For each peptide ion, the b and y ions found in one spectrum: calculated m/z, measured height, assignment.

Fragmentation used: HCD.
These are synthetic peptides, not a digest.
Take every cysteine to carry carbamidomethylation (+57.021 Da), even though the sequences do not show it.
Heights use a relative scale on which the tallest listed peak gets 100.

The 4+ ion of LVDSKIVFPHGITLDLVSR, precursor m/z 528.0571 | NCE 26
175.119|5[y1] 181.113|7[y3++]
213.160|16[b2] 237.655|10[y4++]
262.151|62[y2] 295.169|4[y5++]
328.187|4[b3] 361.219|95[y3]
415.219|1[b4] 469.938|4[b13+++]
474.303|41[y4] 543.314|7[b5]
545.975|4[b15+++] 555.817|3[y10++]
565.670|1[y15+++] 568.827|1[b10++]
589.330|40[y5] 594.681|5[y16+++]
597.338|7[b11++] 604.343|6[y11++]
633.023|38[y17+++] 653.880|13[b12++]
656.398|5[b6] 666.046|16[y18+++]
677.878|5[y12++] 702.414|4[y6]
704.403|36[b13++] 727.412|7[y13++]
755.466|10[b7] 760.945|9[b14++]
783.954|5[y14++] 803.462|6[y7]
818.459|100[b15++] 875.001|15[b16++]
902.535|7[b8] 973.568|3[y9]

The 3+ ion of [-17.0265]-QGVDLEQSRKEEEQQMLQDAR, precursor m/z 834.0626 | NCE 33
175.119|14[y1] 246.156|100[y2]
268.129|14[b3] 361.183|8[y3]
383.156|63[b4] 489.242|14[y4]
496.240|14[b5] 602.326|25[y5]
625.283|5[b6] 627.310|5[b11++]
691.831|5[b12++] 733.366|29[y6]
756.352|3[b13++] 820.382|5[b14++]
830.907|3[y13++] 861.425|20[y7]
874.423|12[y14++] 884.411|4[b15++]
938.453|14[y15++] 949.931|2[b16++]
989.483|10[y8] 996.474|5[b9]
1002.974|22[y16++] 1059.516|8[y17++]
1117.029|6[y18++] 1118.526|6[y9]
1124.569|2[b10] 1128.016|5[b19++]
1247.568|5[y10] 1253.612|1[b11]
1376.611|2[y11] 1382.655|2[b12]
1504.706|1[y12] 1511.697|2[b13]

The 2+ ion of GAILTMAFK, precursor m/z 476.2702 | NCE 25
129.066|8[b2] 147.113|4[y1]
242.150|39[b3] 294.181|7[y2]
355.234|5[b4] 355.699|1[y6++]
365.218|6[y3] 412.241|16[y7++]
456.282|1[b5] 496.259|11[y4]
597.307|78[y5] 710.391|100[y6]
823.475|21[y7]

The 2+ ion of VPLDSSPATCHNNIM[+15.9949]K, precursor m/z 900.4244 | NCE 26
197.128|4[b2] 294.148|8[y2]
310.213|2[b3] 407.232|2[y3]
425.239|5[b4] 512.271|5[b5]
599.304|9[b6] 601.276|4[y10++]
635.318|5[y5] 688.308|4[y12++]
745.822|8[y13++] 827.372|9[b15++]
850.890|29[y15++] 868.441|100[b9]
932.408|3[y7] 1201.545|21[y10]
1375.609|4[y12] 1506.701|3[b14]

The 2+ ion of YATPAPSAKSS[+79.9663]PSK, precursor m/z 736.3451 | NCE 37
147.113|11[y1] 234.145|6[y2]
235.108|100[b2] 331.198|26[y3]
336.155|19[b3] 484.726|51[y9++]
498.196|3[y4] 504.245|2[b5]
520.245|9[y10++] 568.771|9[y11++]
585.228|9[y5] 619.295|5[y12++]
713.323|7[y6] 784.360|10[y7]
871.392|16[y8] 968.445|56[y9]
1136.535|24[y11]

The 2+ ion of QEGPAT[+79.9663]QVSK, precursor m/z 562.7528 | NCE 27
147.113|33[y1] 234.145|82[y2]
258.108|59[b2] 315.130|9[b3]
333.213|27[y3] 405.691|43[y7++]
434.202|94[y8++] 461.272|19[y4]
498.724|6[y9++] 642.286|25[y5]
713.323|18[y6] 810.376|25[y7]
867.397|100[y8] 996.440|9[y9]

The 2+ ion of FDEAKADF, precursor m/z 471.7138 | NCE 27
166.086|100[y1] 263.103|38[b2]
281.113|21[y2] 389.174|5[b7++]
392.145|5[b3] 463.182|7[b4]
480.245|79[y4] 591.277|40[b5]
662.314|19[b6] 777.341|78[b7]

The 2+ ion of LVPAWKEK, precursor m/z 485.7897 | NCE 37
147.113|16[y1] 213.160|28[b2]
276.155|23[y2] 379.713|100[y6++]
404.250|38[y3] 590.330|68[y4]
661.367|75[y5] 758.420|93[y6]
857.488|2[y7]